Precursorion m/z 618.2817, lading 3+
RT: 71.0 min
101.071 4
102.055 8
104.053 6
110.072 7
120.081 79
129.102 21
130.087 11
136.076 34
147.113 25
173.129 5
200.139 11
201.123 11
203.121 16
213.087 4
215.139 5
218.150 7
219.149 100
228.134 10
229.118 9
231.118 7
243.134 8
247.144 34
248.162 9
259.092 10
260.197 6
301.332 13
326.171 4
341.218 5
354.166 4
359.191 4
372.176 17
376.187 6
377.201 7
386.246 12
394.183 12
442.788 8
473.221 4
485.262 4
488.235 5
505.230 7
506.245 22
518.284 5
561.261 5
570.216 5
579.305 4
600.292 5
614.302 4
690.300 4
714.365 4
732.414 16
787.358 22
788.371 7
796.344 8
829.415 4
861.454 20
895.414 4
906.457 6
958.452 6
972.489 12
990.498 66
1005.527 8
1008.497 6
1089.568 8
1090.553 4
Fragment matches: 102.06 -> a1, 129.10 -> y1-H2O, 130.09 -> y1-NH3, 136.08 -> imm. Y, 147.11 -> y1, 200.14 -> y2-H2O, 201.12 -> a2, 218.15 -> y2, 229.12 -> b2, 394.18 -> y7++, 561.26 -> y5, 600.29 -> b5, 690.30 -> y6, 787.36 -> y7
Peptide call: EVLEEISCYPENNDAK
Confidence in the match: strong, 90%
Theoretical neutral mass: 1851.8197 Da | Cleavages seen: 7 of 15 | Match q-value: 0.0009 | Source protein: Peripheral plasma membrane protein CASK (Cask, O70589) | Residues: 411-426 | Protein's organism: Mus musculus | Measured neutral mass: 1851.823 Da | Order not fixed by the main ion series: E1-V2, L3-E5, I6-Y9, N12-D14
Likely also present: NILVFGEDGSGK, charge 2, m/z 618.32; its peaks: 228.13 -> b2, 341.22 -> b3, 796.34 -> y8, 895.41 -> y9, 1008.50 -> y10

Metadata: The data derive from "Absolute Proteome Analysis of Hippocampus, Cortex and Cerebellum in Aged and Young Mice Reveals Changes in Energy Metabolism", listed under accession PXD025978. Source organism: Mus musculus. Brain regions lysed in SDS; MED FASP digestion with LysC then trypsin without cysteine alkylation; LC-MS/MS on Q Exactive HF; MaxQuant analysis with total protein approach quantification. Sample details: strain: C57BL/10J; extract: SDS lysate, MED FASP LysC and trypsin digest. The digest was prepared with trypsin. Fragmentation was carried out by HCD, with Q Exactive HF as the instrument.